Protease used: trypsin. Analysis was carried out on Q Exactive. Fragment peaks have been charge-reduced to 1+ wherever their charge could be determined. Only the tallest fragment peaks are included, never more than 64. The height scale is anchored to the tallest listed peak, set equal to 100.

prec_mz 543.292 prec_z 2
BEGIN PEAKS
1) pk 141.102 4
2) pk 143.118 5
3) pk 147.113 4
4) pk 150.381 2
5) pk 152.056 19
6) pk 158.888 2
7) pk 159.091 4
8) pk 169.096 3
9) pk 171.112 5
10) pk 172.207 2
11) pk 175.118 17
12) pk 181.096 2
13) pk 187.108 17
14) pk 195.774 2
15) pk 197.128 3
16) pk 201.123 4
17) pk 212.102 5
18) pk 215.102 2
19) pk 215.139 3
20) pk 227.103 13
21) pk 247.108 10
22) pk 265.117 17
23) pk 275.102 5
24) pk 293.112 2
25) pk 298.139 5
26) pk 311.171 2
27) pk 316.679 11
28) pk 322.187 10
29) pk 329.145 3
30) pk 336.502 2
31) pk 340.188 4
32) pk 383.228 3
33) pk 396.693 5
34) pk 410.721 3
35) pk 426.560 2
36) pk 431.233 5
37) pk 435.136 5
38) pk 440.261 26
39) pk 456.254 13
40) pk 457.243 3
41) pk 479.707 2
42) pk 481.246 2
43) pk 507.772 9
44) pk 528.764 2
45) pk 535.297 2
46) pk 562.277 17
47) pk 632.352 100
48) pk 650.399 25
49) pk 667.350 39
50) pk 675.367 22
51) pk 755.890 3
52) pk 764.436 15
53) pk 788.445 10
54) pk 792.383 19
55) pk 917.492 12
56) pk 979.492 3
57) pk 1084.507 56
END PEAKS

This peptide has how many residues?
Length: 10 residues.

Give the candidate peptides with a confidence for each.
1. APEILMGAQR - 99%

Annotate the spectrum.
675.37 -> y6, 175.12 -> y1, 562.28 -> y5, 917.49 -> y8, 788.45 -> y7, 507.77 -> y9++, 298.14 -> b3, 431.23 -> y4, 141.10 -> a2, 169.10 -> b2

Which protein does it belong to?
Cyclin-dependent kinase 1 (cdk-1, P34556), residues 189 to 198.

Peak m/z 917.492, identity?
The m/z 917.492 peak is y8, meaning the last 8 residues (EILMGAQR), charge 1+.

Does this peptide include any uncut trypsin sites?
Missed sites: 0.

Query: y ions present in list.
y1, y4, y5, y6, y7, y8 and y9.